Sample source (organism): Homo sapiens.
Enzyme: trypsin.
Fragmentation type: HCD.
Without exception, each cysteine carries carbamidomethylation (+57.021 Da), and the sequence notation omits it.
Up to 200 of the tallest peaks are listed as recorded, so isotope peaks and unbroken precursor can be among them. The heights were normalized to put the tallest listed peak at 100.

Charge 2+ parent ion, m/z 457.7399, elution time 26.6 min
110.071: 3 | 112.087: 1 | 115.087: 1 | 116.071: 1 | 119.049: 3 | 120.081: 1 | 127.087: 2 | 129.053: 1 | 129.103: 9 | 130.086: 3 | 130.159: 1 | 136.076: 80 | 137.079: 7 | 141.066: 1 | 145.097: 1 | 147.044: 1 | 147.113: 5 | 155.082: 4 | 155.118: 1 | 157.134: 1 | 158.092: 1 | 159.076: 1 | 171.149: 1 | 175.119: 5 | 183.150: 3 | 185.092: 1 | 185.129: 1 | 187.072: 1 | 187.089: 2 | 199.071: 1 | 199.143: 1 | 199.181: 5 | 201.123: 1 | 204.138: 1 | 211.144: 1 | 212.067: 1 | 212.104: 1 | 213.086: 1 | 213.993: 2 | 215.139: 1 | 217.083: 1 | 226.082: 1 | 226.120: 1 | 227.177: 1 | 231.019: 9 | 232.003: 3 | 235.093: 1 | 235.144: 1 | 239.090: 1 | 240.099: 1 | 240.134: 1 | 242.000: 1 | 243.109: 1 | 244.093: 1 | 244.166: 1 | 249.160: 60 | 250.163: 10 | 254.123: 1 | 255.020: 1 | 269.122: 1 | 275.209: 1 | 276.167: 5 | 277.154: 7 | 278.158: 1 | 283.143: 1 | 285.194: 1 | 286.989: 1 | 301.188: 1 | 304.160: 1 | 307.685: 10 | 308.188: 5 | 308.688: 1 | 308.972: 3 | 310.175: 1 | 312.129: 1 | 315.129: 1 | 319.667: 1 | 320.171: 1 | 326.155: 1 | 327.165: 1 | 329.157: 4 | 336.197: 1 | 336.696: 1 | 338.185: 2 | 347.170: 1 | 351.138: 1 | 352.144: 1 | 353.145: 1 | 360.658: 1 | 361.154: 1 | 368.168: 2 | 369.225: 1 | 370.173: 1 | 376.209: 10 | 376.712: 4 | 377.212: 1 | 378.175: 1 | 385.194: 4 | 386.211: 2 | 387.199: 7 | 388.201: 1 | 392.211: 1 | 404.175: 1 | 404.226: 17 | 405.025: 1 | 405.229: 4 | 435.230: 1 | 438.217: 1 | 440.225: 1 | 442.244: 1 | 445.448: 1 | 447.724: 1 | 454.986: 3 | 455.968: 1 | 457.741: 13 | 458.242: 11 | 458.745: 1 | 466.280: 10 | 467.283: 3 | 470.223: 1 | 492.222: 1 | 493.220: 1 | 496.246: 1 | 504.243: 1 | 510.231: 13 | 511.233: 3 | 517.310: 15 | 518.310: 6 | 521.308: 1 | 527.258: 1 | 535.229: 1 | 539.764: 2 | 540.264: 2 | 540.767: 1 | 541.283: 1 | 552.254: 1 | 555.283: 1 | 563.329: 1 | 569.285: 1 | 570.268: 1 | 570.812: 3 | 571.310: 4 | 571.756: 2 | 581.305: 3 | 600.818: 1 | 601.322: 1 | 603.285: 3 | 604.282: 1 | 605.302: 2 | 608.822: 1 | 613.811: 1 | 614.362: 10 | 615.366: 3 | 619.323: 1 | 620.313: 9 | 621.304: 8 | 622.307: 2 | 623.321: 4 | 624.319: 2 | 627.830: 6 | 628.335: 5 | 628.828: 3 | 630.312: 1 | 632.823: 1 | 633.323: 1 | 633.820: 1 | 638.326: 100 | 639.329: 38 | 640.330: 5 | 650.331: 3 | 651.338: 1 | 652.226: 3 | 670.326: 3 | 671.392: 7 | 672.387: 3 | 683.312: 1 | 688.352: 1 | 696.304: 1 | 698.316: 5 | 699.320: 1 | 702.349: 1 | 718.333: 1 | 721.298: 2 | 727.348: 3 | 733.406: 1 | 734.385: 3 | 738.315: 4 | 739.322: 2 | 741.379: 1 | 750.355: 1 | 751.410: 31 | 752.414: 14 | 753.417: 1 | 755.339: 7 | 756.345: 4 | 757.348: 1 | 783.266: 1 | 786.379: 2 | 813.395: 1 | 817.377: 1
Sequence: YLGDRYK
Confidence in the match: 0.99
Other possibilities: none close
Molecular formula: C42H63N11O12; Calculated monoisotopic mass: 913.4658 Da; Precursor mass error: -0.6 ppm; Taxon: Homo sapiens; Measured neutral mass: 913.465 Da
Peak identities:
638.326,y5
136.076,imm. Y
249.160,a2
639.329,y5 M+1
751.410,y6
752.414,y6 M+1
457.741,precursor++
458.242,precursor++ M+1
466.280,y3
376.209,y6++
250.163,a2 M+1
620.313,y5-H2O
129.103,y1-H2O
621.304,y5-NH3
137.079,imm. Y M+1
277.154,b2
147.113,y1
640.330,y5 M+2
376.712,y6++ M+1
329.157,GDR internal
581.305,y4
734.385,y6-NH3
130.086,y1-NH3
467.283,y3 M+1
605.302,b5
622.307,y5-NH3 M+1
319.667,y5++
492.222,GDRY internal
458.745,precursor++ M+2
753.417,y6 M+2
112.087,imm. R-NH3
278.158,b2 M+1
310.175,y2
750.355,b6-H2O
733.406,y6-H2O
442.244,LGDR internal
377.212,y6++ M+2
320.171,RY internal